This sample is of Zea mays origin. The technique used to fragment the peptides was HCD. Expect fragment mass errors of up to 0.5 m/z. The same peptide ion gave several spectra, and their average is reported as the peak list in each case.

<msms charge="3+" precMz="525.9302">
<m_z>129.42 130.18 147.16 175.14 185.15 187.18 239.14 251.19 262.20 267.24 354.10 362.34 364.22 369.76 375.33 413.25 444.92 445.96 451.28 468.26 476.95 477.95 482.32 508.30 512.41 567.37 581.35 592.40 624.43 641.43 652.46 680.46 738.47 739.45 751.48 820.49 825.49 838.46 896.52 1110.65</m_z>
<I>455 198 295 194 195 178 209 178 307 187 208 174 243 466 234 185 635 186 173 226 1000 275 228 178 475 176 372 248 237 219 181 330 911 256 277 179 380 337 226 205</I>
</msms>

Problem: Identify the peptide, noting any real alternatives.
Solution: LNTHDVASPEHIDK, high

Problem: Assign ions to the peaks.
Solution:
* 738.47 = y_6
* 512.41 = y_4
* 369.76 = y_6²⁺
* 825.49 = y_7
* 581.35 = b_5
* 838.46 = b_8
* 680.46 = b_6
* 262.20 = y_2
* 147.16 = y_1
* 751.48 = b_7
* 739.45 = y_6 isotope
* 592.40 = b_11-H2O²⁺
* 624.43 = y_11²⁺
* 375.33 = y_3
* 896.52 = y_8
* 468.26 = b_9²⁺
* 641.43 = y_5
* 1110.65 = y_10
* 413.25 = y_7²⁺
* 652.46 = a_6
* 820.49 = b_8-H2O

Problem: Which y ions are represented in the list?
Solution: y1, y2, y3, y4, y5, y6, y7, y8, y10 and y11.

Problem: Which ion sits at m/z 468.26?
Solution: The identity of the m/z 468.26 peak is b_9²⁺: the first 9 residues (LNTHDVASP), charge 2+.

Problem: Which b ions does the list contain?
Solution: b5, b6, b7, b8 and b9.